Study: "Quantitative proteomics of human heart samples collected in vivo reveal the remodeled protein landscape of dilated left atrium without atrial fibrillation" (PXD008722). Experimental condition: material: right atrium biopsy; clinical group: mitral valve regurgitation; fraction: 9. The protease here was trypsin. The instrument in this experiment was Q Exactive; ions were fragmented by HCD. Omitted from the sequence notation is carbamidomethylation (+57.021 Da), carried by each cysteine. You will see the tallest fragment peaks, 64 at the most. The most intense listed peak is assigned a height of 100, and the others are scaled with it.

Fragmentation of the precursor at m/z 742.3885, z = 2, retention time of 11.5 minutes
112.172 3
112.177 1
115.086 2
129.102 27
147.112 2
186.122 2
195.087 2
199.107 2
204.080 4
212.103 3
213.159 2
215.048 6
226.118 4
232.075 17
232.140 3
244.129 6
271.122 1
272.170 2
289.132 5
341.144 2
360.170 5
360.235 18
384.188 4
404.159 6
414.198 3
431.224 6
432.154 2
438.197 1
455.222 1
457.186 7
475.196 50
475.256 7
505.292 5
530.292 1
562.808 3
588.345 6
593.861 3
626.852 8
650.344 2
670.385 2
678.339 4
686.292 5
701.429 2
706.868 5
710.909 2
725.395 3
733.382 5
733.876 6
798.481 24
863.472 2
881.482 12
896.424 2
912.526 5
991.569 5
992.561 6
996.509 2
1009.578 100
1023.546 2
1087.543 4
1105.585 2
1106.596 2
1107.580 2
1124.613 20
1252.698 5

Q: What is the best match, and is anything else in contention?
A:
* ACKDPNPIIDGRK	0.99

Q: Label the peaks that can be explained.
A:
  1009.58 y9
  475.20 b4
  129.10 y1-H2O
  798.48 y7
  1124.61 y10
  360.24 y3
  232.08 b2
  626.85 y11 2+
  457.19 b4-H2O
  244.13 KD internal
  588.35 y5
  404.16 CKD internal
  733.88 parent-NH3 2+
  706.87 y12 2+
  1252.70 y11
  686.29 b6
  733.38 parent-H2O 2+
  360.17 b3
  912.53 y8
  289.13 CK internal
  505.29 y9 2+
  991.57 y9-H2O
  204.08 a2
  212.10 PN internal
  562.81 y10 2+
  701.43 y6
  1107.58 y10-NH3
  1106.60 y10-H2O
  896.42 b8
  147.11 y1
  455.22 KDPN internal

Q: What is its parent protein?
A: RNA-binding protein 24 (RBM24, Q9BX46), residues 68 to 80; the same sequence is also encoded elsewhere (other genes: 1).

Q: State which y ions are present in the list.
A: y1, y3, y5, y6, y7, y8, y9, y10, y11 and y12.